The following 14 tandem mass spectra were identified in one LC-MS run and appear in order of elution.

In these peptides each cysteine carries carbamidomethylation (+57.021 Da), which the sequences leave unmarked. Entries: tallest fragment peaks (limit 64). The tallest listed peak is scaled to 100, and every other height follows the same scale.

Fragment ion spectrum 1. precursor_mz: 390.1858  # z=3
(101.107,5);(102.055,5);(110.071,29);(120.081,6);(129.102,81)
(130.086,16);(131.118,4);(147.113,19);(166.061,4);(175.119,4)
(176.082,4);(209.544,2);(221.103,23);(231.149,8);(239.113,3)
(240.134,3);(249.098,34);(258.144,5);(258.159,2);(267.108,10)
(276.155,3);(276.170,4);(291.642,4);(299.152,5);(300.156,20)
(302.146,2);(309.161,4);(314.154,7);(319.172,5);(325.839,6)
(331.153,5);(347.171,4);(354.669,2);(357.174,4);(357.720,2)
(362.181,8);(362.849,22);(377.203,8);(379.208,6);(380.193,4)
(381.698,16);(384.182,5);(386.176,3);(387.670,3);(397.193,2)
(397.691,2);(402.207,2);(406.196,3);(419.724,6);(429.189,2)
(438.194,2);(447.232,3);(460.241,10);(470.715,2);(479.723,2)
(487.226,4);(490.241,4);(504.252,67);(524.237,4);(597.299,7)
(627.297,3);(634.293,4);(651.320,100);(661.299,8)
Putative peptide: EHLQHM[Oxidation]TEK
Match probability: 99%
Close rivals: none found
Fragment annotation:
K immonium	101.107
a1	102.055
H immonium	110.071
y1-H2O	129.102
y1-NH3	130.086
y1	147.113
a2	239.113
b2-H2O	249.098
y2-H2O	258.144
b2	267.108
y2	276.155
y5-CH4SO++	299.152
b5-H2O++	314.154
y5++	331.153
y8+++	347.171
b3-H2O	362.181
y3	377.203
internal HLQ	379.208
b3	380.193
p-H2O+++	384.182
y6-H2O++	386.176
b6-H2O++	387.670
b7-H2O++	438.194
y4-CH4SO	460.241
b4-H2O	490.241
y4	524.237
y5-CH4SO	597.299
b5-H2O	627.297
y5	661.299

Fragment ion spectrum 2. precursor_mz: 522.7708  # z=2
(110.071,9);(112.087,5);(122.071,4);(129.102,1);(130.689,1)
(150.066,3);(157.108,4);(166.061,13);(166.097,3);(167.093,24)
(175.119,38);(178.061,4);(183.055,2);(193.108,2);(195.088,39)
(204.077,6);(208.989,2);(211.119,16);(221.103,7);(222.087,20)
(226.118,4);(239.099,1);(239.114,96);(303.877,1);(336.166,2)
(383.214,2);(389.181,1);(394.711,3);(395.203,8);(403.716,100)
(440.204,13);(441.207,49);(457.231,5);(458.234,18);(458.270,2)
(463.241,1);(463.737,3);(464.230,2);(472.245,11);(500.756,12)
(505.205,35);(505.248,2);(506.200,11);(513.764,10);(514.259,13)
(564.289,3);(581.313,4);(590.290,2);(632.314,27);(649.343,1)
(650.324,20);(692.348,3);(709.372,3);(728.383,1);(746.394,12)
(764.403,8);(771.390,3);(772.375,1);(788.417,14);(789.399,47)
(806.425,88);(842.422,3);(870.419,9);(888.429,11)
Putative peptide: THPQYSRR
Match probability: 99%
Close rivals: none found
Fragment annotation:
H immonium	110.071
R-NH3 immonium	112.087
y1-H2O	157.108
y1	175.119
a2	211.119
b2-H2O	221.103
internal PQ	226.118
b2	239.114
b3	336.166
internal PQY	389.181
y6-H2O++	394.711
y6-NH3++	395.203
y6++	403.716
y7-H2O++	463.241
y7-NH3++	463.737
y7++	472.245
p-H2O++	513.764
p-NH3++	514.259
y4-NH3	564.289
y4	581.313
internal PQYSR	632.314
y5-NH3	692.348
y5	709.372
y6-H2O	788.417
y6-NH3	789.399
y6	806.425
a7	842.422
b7	870.419

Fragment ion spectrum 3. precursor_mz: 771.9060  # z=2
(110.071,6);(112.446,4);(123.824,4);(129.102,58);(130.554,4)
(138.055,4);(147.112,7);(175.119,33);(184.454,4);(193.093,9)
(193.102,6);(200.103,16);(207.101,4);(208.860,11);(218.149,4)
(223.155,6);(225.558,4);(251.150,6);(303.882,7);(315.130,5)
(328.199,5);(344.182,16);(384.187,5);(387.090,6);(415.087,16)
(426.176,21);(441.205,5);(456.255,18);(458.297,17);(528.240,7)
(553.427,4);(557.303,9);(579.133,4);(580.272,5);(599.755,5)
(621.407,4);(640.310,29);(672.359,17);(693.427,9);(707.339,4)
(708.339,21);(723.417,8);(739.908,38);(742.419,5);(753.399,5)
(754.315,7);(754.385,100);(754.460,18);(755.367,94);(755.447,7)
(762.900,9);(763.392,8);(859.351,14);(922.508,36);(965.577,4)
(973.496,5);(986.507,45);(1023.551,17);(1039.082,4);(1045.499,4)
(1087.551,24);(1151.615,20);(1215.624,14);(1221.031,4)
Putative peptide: AQKQTPM[Oxidation]ASSPRPK
Match probability: 90%
Close rivals: none found
Fragment annotation:
y1-H2O	129.102
y1	147.112
b2	200.103
b3	328.199
b4	456.255
b5	557.303
y12++	672.359
p-CH4SO++	739.908
y7	742.419
p-H2O++	762.900
p-NH3++	763.392
y9-CH4SO	922.508
y9	986.507
y10-CH4SO	1023.551
y10	1087.551
y11-CH4SO	1151.615
y11	1215.624

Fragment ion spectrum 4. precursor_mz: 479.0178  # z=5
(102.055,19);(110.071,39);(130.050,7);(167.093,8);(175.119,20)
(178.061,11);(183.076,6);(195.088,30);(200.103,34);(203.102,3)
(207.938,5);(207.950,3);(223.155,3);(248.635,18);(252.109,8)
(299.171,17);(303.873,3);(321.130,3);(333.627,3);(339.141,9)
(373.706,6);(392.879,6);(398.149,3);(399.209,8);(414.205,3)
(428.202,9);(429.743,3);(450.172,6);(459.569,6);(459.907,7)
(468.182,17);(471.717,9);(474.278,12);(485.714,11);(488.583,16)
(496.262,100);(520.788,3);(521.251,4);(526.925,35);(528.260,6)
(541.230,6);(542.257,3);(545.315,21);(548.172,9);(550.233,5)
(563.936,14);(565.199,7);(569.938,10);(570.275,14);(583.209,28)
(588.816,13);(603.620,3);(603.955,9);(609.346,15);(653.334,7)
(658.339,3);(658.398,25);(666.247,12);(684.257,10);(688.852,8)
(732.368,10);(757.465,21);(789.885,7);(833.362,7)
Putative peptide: GHGSEDTEDSAEHRHHLPSHR
Match probability: 99%
Close rivals: none found
Fragment annotation:
E immonium	102.055
H immonium	110.071
a2	167.093
y1	175.119
b2	195.088
y4++	248.635
b3	252.109
b4-H2O	321.130
b7-H2O++	333.627
b4	339.141
y6++	373.706
y9+++	392.879
b8-H2O++	398.149
y3	399.209
b5-H2O	450.172
y11+++	459.569
y11+++ isotope	459.907
b5	468.182
y12+++	488.583
y4	496.262
y13+++	526.925
b6-H2O	565.199
y14+++	569.938
y14+++ isotope	570.275
b6	583.209
y9++	588.816
y15+++	603.620
y5	609.346
y10++	653.334
b7-H2O	666.247
b7	684.257
y11++	688.852
y12++	732.368
y13++	789.885

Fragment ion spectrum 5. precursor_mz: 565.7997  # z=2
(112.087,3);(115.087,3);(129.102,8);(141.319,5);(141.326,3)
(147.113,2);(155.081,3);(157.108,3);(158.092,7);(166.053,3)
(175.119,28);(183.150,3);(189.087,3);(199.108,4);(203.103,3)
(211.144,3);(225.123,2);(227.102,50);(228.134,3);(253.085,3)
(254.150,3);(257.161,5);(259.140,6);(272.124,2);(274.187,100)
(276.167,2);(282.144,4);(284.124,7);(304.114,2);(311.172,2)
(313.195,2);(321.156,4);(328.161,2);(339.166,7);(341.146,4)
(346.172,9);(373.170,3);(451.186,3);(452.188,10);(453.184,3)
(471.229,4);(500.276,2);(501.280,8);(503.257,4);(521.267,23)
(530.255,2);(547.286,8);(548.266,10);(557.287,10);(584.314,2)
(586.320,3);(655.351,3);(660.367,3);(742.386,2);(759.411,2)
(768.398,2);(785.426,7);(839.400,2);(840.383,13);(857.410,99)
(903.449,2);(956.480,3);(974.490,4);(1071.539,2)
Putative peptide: RANELASDVR
Match probability: 99%
Close rivals: none found
Fragment annotation:
R-NH3 immonium	112.087
y1-H2O	157.108
y1-NH3	158.092
y1	175.119
y2-NH3	257.161
y2	274.187
internal ASDV	373.170
b4	471.229
y5-NH3	530.255
y5	547.286
p-NH3++	557.287
b5	584.314
b6	655.351
y6	660.367
b7	742.386
b8-H2O	839.400
b8-NH3	840.383
b8	857.410
y8	903.449
b9	956.480
y9	974.490

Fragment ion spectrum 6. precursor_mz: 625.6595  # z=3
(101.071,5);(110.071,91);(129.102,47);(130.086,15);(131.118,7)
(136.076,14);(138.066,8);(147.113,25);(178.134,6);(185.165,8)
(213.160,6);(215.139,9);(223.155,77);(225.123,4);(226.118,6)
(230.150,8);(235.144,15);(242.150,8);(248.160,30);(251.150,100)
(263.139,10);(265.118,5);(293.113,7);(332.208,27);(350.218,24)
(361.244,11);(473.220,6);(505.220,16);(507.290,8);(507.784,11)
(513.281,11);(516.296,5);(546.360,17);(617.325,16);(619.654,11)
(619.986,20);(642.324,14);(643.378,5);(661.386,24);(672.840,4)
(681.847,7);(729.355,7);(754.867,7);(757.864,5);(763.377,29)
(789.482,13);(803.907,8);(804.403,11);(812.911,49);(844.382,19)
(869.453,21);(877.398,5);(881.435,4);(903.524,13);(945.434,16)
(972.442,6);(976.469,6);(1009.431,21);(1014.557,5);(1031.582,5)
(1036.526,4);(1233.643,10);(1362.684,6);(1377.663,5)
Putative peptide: HLVYESDQNKDGKLTK
Match probability: 99%
Close rivals: none found
Fragment annotation:
Q immonium	101.071
H immonium	110.071
y1-H2O	129.102
y1-NH3	130.086
Y immonium	136.076
y1	147.113
internal LV-CO	185.165
internal LV	213.160
internal LT	215.139
a2	223.155
y2-H2O	230.150
internal VY-CO	235.144
y2	248.160
b2	251.150
internal VY	263.139
internal YE-CO	265.118
internal YE	293.113
b3-H2O	332.208
b3	350.218
y3	361.244
y9-H2O++	507.290
y9-NH3++	507.784
b4	513.281
y9++	516.296
y5	546.360
y11++	617.325
p-H2O+++	619.654
p-NH3+++	619.986
b5	642.324
y6-H2O	643.378
y6	661.386
y12-H2O++	672.840
y12++	681.847
b6	729.355
y13-NH3++	754.867
b13++	757.864
y13++	763.377
y7	789.482
y14-H2O++	803.907
y14-NH3++	804.403
y14++	812.911
b7	844.382
y15++	869.453
y8	903.524
b8	972.442
y9-NH3	1014.557
y9	1031.582
y11	1233.643
y12	1362.684

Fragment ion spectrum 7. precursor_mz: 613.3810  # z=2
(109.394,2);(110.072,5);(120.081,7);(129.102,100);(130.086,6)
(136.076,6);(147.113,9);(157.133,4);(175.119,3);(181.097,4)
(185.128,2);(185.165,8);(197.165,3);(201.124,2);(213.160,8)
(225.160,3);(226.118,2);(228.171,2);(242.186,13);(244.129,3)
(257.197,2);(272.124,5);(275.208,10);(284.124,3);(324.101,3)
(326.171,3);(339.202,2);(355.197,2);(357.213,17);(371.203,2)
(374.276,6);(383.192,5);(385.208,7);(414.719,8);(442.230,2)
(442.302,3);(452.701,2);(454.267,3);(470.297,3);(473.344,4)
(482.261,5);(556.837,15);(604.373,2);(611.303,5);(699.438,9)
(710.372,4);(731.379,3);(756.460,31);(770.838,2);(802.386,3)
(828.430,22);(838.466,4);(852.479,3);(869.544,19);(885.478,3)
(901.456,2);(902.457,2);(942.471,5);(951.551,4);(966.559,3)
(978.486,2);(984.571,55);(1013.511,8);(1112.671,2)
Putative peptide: LKDIGPEVVKK
Match probability: 99%
Close rivals: none found
Fragment annotation:
y1-H2O	129.102
y1-NH3	130.086
y1	147.113
b2-NH3	225.160
internal VK	228.171
b2	242.186
internal KD	244.129
y2-H2O	257.197
y2	275.208
internal GPE	284.124
internal PEV	326.171
b3-H2O	339.202
b3	357.213
y3	374.276
internal DIGP	383.192
a4	442.302
b4	470.297
y4	473.344
y10++	556.837
p-H2O++	604.373
y6	699.438
y7	756.460
b8	852.479
y8	869.544
b9	951.551
y9-H2O	966.559
y9	984.571
y10	1112.671

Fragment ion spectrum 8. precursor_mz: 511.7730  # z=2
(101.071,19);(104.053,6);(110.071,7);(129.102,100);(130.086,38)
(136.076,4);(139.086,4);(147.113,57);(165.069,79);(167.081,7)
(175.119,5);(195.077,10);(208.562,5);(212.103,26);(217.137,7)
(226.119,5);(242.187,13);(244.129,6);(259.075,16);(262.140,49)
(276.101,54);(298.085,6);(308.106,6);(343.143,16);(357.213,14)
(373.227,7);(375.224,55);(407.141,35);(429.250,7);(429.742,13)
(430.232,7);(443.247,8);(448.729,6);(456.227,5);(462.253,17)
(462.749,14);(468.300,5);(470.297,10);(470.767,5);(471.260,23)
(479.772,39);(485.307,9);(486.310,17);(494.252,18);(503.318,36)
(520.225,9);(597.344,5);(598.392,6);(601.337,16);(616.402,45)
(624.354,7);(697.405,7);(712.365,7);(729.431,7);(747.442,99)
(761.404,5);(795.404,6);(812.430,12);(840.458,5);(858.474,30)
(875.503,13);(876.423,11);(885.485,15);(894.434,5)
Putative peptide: M[Oxidation]QMLKLDK
Match probability: 99%
Close rivals: none found
Fragment annotation:
Q immonium	101.071
M immonium	104.053
y1-H2O	129.102
y1-NH3	130.086
y1	147.113
b2-CH4SO	212.103
internal LK	242.187
y2-H2O	244.129
b2-NH3	259.075
y2	262.140
b2	276.101
b3-CH4SO	343.143
y3-H2O	357.213
internal MLK	373.227
y3	375.224
b3	407.141
y7-H2O++	429.250
y7-NH3++	429.742
b4-CH4SO	456.227
internal LKLD	470.297
p-CH4SO++	479.772
y4-H2O	485.307
internal MLKL	486.310
y4	503.318
b4	520.225
y5-H2O	598.392
y5	616.402
b6-CH4SO	697.405
y6-H2O	729.431
y6	747.442
b6	761.404
b7-CH4SO	812.430
y7-NH3	858.474
y7	875.503
b7	876.423

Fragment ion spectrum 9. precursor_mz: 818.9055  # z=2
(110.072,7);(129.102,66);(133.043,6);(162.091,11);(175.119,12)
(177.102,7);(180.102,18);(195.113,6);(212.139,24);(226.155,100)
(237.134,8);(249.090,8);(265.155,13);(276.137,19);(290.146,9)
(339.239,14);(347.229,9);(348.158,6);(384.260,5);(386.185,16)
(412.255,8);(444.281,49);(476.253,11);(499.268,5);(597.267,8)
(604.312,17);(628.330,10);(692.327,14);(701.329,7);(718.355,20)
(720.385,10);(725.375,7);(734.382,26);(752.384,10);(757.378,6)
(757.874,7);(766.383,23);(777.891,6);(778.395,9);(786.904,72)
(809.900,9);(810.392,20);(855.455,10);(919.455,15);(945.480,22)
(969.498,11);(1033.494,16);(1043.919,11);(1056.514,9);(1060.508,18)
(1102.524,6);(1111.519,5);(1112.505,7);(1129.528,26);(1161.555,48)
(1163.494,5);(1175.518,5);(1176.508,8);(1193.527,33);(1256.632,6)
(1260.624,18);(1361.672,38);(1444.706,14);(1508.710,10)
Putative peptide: KM[Oxidation]TVTDQVNCPKLS
Match probability: 99%
Close rivals: none found
Fragment annotation:
C(cam) immonium	133.043
b2-CH4SO	212.139
internal PK	226.155
internal M[Oxidation]T	249.090
b2	276.137
internal PKL	339.239
y3	347.229
internal M[Oxidation]TV	348.158
internal CPK	386.185
b4-CH4SO	412.255
y4	444.281
b4	476.253
internal CPKL	499.268
b10++	597.267
y5	604.312
b6-CH4SO	628.330
b6	692.327
y6-NH3	701.329
y6	718.355
b13-H2O++	757.378
b13-NH3++	757.874
b13++	766.383
p-CH4SO++	786.904
p-H2O++	809.900
p-NH3++	810.392
b8-CH4SO	855.455
b8	919.455
y8	945.480
b9-CH4SO	969.498
b9	1033.494
y9	1060.508
b10-CH4SO	1129.528
y10	1161.555
b10-H2O	1175.518
b10-NH3	1176.508
b10	1193.527
y11	1260.624
y12	1361.672
y13-CH4SO	1444.706
y13	1508.710

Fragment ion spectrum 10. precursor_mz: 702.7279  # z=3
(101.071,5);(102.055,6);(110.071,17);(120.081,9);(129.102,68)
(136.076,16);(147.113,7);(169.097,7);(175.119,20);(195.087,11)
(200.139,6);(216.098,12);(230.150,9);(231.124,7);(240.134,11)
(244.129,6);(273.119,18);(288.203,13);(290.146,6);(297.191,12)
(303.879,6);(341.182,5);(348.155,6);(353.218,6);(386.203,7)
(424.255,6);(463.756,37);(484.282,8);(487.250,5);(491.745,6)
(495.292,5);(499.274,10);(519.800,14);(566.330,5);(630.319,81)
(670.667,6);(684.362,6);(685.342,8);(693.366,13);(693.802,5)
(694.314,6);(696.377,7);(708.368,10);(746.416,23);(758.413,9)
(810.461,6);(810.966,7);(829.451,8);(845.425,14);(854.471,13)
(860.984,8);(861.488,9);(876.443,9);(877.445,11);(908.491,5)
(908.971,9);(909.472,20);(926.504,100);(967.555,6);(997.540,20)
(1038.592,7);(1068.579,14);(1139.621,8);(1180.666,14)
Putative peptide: TNGLTKPAALAAAPAKPGGAGGSK
Match probability: 99%
Close rivals: none found
Fragment annotation:
y1-H2O	129.102
y1	147.113
internal PA	169.097
internal AK	200.139
b2	216.098
internal TK	230.150
internal PAA	240.134
b3	273.119
internal KPA	297.191
internal PAAL	353.218
b4	386.203
internal PAALA	424.255
y11++	463.756
b10++	484.282
b5	487.250
internal PAALAA	495.292
y12++	499.274
b11++	519.800
y8	630.319
y18++	746.416
y9	758.413
y19++	810.461
y19++ isotope	810.966
y10	829.451
b9	854.471
y20++	860.984
y20++ isotope	861.488
y11-NH3	909.472
y11	926.504
b10	967.555
y12	997.540
b11	1038.592
y13	1068.579
y14	1139.621
b13	1180.666

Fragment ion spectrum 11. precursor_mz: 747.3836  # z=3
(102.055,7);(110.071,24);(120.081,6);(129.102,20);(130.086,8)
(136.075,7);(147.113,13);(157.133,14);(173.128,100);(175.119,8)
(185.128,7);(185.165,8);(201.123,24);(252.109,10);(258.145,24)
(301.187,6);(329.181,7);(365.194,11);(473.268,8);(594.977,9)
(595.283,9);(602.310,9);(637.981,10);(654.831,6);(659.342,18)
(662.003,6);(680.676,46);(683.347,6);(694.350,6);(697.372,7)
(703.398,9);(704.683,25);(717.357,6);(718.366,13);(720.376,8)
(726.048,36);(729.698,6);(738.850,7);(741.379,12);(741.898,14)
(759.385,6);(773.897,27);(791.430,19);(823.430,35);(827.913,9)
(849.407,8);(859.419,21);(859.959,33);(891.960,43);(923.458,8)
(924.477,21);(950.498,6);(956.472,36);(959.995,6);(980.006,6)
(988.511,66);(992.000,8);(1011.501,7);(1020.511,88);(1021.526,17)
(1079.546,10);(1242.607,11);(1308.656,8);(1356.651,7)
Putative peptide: SLGAEHVITEEELRRPEM[Oxidation]K
Match probability: 99%
Close rivals: none found
Fragment annotation:
E immonium	102.055
H immonium	110.071
y1-H2O	129.102
y1-NH3	130.086
y1	147.113
a2	173.128
b2	201.123
y4-NH3++	252.109
b3	258.145
a4	301.187
b4	329.181
y7++	473.268
b6	595.283
y9++	602.310
y17+++	680.676
b7	694.350
y11++	717.357
y18+++	718.366
p-CH4SO+++	726.048
p-H2O+++	741.379
y12-CH4SO++	741.898
y12++	773.897
y13-CH4SO++	791.430
y13++	823.430
y14-CH4SO++	859.959
y14++	891.960
y16-CH4SO++	959.995
y17-CH4SO++	988.511
y16++	992.000
y17-H2O++	1011.501
y17++	1020.511

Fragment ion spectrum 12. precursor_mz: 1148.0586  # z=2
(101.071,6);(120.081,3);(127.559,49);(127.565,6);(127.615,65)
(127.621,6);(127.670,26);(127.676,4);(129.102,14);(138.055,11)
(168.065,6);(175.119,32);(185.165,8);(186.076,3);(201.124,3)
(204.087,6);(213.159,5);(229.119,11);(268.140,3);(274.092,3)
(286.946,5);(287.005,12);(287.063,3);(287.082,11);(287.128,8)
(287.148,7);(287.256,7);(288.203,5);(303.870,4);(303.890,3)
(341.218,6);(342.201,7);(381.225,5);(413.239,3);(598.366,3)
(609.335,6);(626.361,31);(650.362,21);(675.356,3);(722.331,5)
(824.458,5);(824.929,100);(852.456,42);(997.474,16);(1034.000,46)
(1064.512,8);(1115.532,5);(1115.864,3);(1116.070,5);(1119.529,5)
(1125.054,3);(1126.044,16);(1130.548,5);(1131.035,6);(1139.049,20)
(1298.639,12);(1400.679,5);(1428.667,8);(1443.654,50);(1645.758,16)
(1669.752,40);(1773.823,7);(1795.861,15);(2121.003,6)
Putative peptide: VELAGRPEPGYESMEQFTVR
Match probability: 90%
Close rivals: none found
Fragment annotation:
Q immonium	101.071
F immonium	120.081
y1	175.119
a2	201.124
b2	229.119
b3	342.201
b4	413.239
a6	598.366
b6-NH3	609.335
b6	626.361
y5	650.362
y12++	722.331
a8	824.458
b8	852.456
y8	997.474
y18++	1034.000
p-H2O++	1139.049
b12	1298.639
y12	1443.654
b15	1645.758
y14	1669.752
b16	1773.823
b19	2121.003

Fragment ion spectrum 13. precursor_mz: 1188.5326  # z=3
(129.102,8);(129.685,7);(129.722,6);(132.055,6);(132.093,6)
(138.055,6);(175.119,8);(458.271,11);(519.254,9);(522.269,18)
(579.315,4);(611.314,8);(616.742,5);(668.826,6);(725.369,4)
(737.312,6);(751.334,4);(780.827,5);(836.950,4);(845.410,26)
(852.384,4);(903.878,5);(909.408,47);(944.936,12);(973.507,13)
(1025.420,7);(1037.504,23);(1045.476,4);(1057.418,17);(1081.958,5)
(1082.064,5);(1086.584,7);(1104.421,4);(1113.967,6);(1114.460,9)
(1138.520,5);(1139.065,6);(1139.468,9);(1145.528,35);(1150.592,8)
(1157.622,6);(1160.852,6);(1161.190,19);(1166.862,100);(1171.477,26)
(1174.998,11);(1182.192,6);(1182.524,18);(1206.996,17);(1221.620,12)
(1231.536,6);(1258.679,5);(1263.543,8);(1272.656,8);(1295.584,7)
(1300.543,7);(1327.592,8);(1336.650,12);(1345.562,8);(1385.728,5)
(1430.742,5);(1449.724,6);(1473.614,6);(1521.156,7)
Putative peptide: QEMMEYRHQIQSYTCEIDALKGTNDSLM[Oxidation]R
Match probability: 90%
Close rivals: none found
Fragment annotation:
y1	175.119
y4-CH4SO	458.271
y9++	519.254
y4	522.269
y11-CH4SO++	579.315
y11++	611.314
y12++	668.826
y13++	725.369
y6	751.334
y8-CH4SO	845.410
y7	852.384
y8	909.408
y9-CH4SO	973.507
y9	1037.504
y18++	1045.476
y10-CH4SO	1086.584
y10	1150.592
y11-CH4SO	1157.622
p-H2O+++	1182.524
y11	1221.620
y12-CH4SO	1272.656
y12	1336.650
y13-CH4SO	1385.728
y13	1449.724

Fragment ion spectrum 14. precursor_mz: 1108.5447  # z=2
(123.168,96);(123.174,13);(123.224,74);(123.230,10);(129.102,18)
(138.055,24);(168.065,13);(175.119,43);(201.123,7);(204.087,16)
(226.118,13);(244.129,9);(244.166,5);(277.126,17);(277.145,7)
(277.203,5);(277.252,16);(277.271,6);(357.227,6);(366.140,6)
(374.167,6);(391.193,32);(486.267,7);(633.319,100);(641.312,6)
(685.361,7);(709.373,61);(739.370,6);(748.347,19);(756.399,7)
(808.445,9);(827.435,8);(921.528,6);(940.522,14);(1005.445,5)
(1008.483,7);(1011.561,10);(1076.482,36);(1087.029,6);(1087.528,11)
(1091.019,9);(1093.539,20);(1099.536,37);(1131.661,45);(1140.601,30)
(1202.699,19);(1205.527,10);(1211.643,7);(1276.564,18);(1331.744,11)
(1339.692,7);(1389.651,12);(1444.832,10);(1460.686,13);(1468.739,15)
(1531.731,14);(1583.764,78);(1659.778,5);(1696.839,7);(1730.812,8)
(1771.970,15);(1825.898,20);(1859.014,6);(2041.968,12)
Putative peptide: SLREAQAALAEAQEDLESER
Match probability: 99%
Close rivals: none found
Fragment annotation:
y1	175.119
b2	201.123
b3	357.227
y3-NH3	374.167
y3	391.193
b4	486.267
y5	633.319
b6	685.361
b7-NH3	739.370
y6	748.347
b7	756.399
b8	827.435
b9	940.522
y8	1005.445
y18++	1008.483
b10	1011.561
y9	1076.482
p-H2O++	1099.536
b11	1140.601
y10	1205.527
b12	1211.643
y11	1276.564
b13	1339.692
y12	1389.651
y13	1460.686
b14	1468.739
y14	1531.731
b15	1583.764
y15	1659.778
b16	1696.839
y16	1730.812
b17	1825.898
b19	2041.968

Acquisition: This one is from Homo sapiens. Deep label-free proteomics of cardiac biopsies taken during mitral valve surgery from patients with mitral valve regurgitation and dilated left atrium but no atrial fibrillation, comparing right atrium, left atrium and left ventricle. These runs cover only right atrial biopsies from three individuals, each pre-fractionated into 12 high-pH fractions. The sample: material: right atrium biopsy; clinical group: mitral valve regurgitation; fraction: 10. Peptides were produced with trypsin as the protease. Instrument: Q Exactive (fragmentation by HCD).